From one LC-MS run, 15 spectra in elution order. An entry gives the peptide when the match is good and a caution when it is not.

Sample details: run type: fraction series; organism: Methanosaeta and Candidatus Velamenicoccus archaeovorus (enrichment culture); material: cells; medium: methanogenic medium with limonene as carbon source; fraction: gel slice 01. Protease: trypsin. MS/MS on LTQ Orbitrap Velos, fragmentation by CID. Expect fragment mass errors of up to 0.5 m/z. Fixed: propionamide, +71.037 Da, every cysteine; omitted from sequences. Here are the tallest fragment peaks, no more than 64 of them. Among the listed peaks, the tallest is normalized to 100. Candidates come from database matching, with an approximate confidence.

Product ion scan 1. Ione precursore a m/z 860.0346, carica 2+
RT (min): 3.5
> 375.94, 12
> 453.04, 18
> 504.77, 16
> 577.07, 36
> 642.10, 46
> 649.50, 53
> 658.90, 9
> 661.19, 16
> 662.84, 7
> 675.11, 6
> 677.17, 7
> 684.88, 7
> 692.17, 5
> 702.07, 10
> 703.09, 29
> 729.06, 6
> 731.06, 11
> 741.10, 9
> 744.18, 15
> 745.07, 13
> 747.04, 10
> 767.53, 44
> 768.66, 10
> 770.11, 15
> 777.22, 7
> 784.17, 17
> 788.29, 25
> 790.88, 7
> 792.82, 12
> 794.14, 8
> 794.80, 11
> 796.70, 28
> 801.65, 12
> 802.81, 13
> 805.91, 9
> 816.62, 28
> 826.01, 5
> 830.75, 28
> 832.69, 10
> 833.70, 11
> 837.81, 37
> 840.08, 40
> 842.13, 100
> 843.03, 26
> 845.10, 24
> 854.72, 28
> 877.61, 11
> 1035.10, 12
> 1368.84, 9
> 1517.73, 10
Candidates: none found

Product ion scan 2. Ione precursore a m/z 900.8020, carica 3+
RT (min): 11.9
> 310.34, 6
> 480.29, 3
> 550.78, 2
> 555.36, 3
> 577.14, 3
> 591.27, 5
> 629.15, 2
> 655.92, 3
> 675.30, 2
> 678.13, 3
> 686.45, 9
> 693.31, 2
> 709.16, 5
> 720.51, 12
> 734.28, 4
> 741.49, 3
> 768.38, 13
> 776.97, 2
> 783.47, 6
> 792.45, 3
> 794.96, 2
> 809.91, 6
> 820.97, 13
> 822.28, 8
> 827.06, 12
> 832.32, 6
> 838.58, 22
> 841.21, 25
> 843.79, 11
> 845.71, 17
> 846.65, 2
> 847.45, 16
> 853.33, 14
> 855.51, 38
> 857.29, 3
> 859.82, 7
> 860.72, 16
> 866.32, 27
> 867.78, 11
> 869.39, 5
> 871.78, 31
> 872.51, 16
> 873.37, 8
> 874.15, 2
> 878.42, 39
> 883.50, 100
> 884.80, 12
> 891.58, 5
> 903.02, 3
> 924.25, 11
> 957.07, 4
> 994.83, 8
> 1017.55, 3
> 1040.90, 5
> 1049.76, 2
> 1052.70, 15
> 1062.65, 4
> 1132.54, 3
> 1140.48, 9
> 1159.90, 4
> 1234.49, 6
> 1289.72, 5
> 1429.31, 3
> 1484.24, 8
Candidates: unidentified

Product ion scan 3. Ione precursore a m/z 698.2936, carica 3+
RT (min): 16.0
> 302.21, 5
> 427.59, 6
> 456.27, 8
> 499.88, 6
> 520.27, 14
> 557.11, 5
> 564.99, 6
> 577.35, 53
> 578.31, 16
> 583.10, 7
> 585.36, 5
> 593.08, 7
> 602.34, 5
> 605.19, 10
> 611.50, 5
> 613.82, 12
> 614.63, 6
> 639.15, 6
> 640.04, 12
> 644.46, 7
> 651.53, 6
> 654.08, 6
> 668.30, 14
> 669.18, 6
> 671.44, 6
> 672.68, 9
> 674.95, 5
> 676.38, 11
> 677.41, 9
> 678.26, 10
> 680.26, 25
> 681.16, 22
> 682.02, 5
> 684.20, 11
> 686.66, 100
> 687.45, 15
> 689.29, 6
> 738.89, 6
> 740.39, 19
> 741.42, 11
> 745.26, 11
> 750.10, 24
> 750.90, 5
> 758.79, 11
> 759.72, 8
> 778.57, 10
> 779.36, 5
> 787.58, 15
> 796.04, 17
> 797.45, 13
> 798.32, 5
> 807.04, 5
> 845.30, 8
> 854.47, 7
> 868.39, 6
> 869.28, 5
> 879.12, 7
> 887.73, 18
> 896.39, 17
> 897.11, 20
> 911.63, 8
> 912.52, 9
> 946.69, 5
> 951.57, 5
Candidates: none found

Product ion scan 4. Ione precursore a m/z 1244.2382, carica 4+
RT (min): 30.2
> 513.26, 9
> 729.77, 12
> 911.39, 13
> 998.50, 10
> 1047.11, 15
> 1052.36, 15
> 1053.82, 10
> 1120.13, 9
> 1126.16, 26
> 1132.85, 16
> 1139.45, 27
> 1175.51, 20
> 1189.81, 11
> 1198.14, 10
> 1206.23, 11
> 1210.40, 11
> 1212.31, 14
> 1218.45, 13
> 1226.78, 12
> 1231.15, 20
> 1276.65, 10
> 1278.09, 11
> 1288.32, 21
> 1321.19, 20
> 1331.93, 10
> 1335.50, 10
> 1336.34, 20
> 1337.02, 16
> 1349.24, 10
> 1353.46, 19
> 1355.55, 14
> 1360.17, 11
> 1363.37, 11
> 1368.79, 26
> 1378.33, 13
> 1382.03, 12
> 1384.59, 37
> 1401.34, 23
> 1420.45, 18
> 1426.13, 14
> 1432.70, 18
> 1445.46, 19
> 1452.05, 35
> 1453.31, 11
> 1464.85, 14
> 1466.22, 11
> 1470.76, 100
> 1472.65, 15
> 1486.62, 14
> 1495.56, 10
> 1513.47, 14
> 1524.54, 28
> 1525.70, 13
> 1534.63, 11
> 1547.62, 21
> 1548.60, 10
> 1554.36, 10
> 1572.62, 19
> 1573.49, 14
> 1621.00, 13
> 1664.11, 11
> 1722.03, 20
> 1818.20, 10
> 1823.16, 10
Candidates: unknown

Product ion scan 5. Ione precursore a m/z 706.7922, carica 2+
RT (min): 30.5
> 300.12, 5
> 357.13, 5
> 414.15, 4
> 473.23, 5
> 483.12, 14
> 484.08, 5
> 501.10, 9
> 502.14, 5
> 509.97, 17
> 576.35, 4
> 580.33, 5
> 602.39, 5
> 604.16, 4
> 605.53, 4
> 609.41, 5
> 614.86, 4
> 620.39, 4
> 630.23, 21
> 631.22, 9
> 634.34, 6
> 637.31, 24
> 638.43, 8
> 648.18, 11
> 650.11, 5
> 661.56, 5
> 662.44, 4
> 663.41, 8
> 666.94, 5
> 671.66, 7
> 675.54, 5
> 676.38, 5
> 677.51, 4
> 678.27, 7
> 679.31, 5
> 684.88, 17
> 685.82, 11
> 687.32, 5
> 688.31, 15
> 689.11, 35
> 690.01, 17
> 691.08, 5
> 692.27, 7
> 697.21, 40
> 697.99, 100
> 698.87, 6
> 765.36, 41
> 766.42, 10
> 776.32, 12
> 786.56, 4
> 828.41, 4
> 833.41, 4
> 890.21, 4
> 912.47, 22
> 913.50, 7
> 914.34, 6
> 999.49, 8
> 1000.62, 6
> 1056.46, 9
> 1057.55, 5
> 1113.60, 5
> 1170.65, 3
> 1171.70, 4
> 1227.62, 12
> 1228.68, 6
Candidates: unknown

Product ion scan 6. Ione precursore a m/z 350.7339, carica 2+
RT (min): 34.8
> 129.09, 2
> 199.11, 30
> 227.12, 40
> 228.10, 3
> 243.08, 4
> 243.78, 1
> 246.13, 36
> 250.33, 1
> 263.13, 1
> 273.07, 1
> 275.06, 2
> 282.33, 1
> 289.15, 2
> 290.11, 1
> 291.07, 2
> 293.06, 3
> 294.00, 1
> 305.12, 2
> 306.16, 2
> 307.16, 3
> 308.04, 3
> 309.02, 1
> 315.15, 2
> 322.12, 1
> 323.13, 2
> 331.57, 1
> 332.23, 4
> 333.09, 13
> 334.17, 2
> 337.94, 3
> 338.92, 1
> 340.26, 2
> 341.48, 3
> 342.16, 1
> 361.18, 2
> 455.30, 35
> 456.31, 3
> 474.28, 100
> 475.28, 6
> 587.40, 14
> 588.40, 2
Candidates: unknown

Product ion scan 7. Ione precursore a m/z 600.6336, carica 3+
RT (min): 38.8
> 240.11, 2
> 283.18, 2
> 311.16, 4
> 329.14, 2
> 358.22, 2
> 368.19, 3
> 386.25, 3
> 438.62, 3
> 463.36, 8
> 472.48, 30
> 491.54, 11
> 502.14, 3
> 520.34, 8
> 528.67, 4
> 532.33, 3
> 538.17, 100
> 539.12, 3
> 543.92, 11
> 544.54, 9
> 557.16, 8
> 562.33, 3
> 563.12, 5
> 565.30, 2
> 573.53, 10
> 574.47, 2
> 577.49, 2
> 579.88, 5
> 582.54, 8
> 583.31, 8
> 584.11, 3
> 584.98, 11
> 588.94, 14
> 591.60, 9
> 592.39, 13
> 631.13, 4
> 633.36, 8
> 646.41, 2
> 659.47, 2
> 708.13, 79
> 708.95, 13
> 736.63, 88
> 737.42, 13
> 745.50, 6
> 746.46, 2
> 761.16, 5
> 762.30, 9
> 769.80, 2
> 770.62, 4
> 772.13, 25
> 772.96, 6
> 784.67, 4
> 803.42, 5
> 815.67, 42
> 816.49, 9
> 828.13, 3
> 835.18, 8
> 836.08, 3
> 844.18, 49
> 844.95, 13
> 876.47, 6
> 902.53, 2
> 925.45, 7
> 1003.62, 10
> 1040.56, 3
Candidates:
* IGSAGPGDLNELERESR: very strong, 99%
Assigned peaks: 573.53 y9^2, 708.13 y12^2 +PGD, 472.48 y12^3, 736.63 y13^2 +G, 491.54 y13^3, 772.13 y14^2 +A, 815.67 y15^2 +S, 844.18 y16^2 +G, 329.14 b4, 386.25 b5 +G, 538.17 y15-H2O^3, 240.11 b3-H2O, 311.16 b4-H2O, 368.19 b5-H2O

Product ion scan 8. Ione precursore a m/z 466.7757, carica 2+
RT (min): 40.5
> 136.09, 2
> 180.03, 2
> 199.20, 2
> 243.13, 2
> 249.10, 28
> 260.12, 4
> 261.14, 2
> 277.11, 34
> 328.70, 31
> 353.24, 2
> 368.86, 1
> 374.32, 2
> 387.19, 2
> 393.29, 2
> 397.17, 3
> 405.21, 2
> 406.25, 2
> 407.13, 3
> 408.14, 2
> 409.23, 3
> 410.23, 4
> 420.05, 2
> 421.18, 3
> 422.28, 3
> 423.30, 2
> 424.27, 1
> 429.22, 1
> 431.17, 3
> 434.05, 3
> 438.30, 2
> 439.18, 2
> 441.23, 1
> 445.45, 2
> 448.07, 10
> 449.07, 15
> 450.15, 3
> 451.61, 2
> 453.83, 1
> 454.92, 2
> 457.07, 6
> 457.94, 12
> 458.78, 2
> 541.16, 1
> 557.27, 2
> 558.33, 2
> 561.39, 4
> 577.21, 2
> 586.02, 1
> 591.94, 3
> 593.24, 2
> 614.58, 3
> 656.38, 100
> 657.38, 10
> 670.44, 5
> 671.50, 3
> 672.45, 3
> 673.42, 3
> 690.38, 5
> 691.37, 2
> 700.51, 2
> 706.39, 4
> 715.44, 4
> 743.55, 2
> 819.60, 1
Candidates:
* IYPAIDIK: moderate, 80%
* something unlisted: very weak, 20%
Assigned peaks: 260.12 y2 +IK, 656.38 y6, 328.70 y6^2, 410.23 y7^2 +Y, 277.11 b2 +IY, 374.32 b3 +P, 249.10 a2, 457.94 p-H2O^2, 657.38 y6 iso1

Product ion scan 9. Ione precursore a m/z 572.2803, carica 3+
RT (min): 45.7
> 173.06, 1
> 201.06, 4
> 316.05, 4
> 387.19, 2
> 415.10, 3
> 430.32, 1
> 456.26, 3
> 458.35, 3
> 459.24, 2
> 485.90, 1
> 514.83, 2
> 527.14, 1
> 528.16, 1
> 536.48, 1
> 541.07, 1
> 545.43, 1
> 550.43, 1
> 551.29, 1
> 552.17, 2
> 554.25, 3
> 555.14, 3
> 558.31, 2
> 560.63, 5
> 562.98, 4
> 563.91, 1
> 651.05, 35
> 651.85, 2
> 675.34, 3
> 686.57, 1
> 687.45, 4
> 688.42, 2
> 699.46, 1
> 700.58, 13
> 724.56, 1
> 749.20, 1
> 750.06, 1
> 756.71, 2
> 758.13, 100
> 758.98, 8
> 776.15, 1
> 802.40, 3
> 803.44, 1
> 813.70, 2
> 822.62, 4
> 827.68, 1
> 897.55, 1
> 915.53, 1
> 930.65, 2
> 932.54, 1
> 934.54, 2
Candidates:
* AEDVYGYTRDELVGK: strong, 95%
Assigned peaks: 651.05 y11^2, 700.58 y12^2 +V, 758.13 y13^2 +D, 822.62 y14^2 +E, 201.06 b2 +AE, 316.05 b3 +D, 415.10 b4 +V, 387.19 a4

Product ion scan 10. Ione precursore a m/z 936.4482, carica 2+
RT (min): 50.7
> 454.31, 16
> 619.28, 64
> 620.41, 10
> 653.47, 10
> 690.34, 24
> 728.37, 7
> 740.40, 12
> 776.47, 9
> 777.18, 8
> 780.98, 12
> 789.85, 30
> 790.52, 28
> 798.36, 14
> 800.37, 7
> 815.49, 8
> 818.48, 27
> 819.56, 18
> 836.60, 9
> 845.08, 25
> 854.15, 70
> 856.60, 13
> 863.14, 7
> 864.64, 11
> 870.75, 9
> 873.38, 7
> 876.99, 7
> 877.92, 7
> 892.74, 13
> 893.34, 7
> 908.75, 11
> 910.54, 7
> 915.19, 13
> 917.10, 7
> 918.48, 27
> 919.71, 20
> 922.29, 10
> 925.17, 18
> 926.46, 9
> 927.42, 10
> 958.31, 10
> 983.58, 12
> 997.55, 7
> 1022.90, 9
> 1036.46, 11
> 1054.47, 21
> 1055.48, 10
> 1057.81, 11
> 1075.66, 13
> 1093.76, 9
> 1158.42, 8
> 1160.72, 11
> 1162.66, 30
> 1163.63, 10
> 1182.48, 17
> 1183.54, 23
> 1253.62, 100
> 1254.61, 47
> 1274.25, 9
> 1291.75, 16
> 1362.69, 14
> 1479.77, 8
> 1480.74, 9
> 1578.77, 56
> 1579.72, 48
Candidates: unidentified

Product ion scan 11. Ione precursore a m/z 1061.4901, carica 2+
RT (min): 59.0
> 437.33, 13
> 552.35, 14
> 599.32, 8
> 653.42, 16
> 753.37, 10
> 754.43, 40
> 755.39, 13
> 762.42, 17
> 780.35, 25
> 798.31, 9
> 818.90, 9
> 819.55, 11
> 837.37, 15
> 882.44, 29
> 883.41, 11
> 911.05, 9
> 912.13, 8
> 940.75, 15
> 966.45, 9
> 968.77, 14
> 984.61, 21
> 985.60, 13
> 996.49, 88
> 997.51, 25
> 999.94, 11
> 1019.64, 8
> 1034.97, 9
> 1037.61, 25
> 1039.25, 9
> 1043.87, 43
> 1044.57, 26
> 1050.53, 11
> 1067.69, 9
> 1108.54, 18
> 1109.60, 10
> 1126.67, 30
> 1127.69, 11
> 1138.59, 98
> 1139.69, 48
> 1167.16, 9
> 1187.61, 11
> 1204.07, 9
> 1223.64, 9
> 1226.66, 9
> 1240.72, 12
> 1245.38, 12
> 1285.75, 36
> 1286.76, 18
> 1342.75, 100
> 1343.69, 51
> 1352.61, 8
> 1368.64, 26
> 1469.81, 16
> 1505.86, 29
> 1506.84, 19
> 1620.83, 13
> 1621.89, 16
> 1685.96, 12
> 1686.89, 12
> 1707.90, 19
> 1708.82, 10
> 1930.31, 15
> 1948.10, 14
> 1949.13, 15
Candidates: unassigned

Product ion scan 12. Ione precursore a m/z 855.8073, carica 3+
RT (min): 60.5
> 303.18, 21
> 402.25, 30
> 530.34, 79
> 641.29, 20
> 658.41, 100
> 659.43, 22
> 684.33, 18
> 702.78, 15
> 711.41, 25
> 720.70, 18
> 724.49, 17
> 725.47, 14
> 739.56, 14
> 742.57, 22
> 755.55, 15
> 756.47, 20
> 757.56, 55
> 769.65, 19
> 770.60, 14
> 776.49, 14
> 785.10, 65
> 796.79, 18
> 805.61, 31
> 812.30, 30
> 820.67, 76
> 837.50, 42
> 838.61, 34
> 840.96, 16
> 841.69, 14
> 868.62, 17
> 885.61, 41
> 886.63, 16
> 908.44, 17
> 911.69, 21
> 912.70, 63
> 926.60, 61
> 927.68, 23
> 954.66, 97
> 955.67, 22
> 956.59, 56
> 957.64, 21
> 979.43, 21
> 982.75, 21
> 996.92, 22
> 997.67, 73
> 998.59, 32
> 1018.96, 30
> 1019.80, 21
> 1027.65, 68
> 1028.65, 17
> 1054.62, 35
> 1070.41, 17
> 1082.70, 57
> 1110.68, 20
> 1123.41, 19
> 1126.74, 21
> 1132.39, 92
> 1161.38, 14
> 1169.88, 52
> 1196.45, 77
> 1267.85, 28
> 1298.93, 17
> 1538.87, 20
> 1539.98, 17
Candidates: none found

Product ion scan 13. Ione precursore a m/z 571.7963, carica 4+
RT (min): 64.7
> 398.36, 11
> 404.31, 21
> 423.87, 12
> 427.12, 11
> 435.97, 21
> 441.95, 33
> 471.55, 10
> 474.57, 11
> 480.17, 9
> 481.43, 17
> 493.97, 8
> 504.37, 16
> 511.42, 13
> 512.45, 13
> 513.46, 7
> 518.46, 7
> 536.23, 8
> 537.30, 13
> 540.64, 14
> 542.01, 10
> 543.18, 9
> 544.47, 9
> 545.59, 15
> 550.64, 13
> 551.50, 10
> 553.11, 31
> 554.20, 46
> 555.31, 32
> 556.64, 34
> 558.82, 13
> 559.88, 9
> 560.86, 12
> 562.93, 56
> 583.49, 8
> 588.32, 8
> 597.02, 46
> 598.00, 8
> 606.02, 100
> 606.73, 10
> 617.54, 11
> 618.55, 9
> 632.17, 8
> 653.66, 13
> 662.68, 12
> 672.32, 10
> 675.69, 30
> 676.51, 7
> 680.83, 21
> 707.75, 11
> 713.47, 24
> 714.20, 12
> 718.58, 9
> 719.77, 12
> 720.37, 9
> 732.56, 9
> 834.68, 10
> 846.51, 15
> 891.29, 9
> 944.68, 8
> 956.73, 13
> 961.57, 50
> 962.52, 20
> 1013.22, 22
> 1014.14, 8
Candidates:
* IITHPNFNGNTLDNDIMLIK as its M+1 isotope: very weak, 25%
* YSQARYRAVVEDQTELISR: very weak, 10%
* something unlisted: moderate, 65%
More than one sequence is compatible with the scan.
Assigned peaks for the first candidate: 504.37 y4, 617.54 y5 +I, 732.56 y6 +D, 846.51 y7 +N, 961.57 y8 +D, 588.32 y10^2 +TL, 962.52 y8 iso1

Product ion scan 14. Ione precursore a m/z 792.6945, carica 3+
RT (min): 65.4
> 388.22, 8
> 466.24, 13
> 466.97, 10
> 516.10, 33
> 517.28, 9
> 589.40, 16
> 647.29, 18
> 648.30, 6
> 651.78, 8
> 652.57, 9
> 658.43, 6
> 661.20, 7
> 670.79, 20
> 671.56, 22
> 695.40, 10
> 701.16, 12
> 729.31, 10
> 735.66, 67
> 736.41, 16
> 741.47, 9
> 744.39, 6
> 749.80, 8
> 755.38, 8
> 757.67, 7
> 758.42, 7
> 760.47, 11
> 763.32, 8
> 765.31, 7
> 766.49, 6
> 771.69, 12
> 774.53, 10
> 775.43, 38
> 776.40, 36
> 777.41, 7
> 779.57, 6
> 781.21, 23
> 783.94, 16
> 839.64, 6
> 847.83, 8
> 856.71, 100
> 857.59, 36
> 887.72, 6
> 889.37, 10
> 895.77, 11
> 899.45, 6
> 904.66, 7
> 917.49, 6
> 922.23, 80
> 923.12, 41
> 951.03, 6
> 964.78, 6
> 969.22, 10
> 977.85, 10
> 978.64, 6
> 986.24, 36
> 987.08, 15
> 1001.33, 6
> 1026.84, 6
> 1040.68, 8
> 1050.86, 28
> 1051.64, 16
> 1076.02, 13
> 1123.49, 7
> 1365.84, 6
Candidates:
* EFEQMEIEYFVRPEESDAK: very strong, 99%
Assigned peaks: 775.43 y7, 466.24 y8^2 +R, 516.10 y9^2 +V, 589.40 y10^2 +F, 670.79 y11^2 +Y, 735.66 y12^2 +E, 856.71 y14^2 +EI, 922.23 y15^2 +M, 986.24 y16^2 +Q, 1050.86 y17^2 +E, 749.80 y18^3 +F, 661.20 y6-NH3, 758.42 y7-NH3, 647.29 b5-H2O, 889.37 b7-H2O

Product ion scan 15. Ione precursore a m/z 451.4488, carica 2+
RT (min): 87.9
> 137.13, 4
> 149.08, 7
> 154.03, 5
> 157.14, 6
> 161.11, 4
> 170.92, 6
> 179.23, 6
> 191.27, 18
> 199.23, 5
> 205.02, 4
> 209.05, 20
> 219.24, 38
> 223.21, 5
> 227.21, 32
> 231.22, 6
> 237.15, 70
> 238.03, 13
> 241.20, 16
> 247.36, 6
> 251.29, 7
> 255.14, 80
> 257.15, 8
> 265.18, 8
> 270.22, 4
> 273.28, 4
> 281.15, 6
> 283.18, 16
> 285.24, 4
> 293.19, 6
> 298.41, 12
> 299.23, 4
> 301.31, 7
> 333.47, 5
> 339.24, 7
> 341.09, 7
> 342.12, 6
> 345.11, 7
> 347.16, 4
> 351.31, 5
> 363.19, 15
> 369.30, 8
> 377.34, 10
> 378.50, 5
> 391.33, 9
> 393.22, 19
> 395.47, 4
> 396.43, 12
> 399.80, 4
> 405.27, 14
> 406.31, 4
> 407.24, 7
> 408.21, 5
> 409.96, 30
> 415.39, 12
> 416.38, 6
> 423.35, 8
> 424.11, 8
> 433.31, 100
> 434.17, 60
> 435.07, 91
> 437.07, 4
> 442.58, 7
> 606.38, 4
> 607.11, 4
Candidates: no confident match